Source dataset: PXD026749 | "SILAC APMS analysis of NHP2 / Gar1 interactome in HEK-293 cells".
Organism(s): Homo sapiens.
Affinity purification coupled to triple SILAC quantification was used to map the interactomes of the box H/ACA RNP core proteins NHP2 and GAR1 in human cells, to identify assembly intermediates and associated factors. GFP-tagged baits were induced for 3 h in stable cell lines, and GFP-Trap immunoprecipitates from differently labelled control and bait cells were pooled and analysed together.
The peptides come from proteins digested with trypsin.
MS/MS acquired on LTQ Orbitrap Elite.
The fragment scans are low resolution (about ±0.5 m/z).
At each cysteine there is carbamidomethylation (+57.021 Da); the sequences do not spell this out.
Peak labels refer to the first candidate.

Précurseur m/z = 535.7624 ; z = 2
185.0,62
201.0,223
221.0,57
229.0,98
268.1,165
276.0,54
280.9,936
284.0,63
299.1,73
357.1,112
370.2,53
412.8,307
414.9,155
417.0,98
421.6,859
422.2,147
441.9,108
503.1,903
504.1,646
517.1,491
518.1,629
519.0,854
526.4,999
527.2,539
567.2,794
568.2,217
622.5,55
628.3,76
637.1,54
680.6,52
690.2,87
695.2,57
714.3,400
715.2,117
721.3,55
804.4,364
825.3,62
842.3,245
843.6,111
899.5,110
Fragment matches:
185.0: y1 +R(+10.01)
567.2: y5
284.0: y5²⁺
714.3: y6 +M(+15.99)
842.3: y7 +Q
421.6: y7²⁺
229.0: b2 +DI
357.1: b3 +Q
825.3: y7-NH3
201.0: a2
526.4: parent-H2O²⁺
568.2: y5 M+1
715.2: y6 M+1
Match: DIQM(+15.99)PDGIR(+10.01) (strong, 95%)
Modifications: oxidation on M4 and a heavy SILAC label on R9
Formula: C37[13C]6H73N9[15N]4O16S
Precursor error: +0.1 ppm
Matched intensity: 37%
Source protein: Cytoplasmic dynein 1 heavy chain 1 (DYNC1H1, Q14204)
Position in protein: 4293-4301
Species: Homo sapiens
Measured neutral mass: 1069.510 Da
Order taken from the database: D1-I2, P5-I8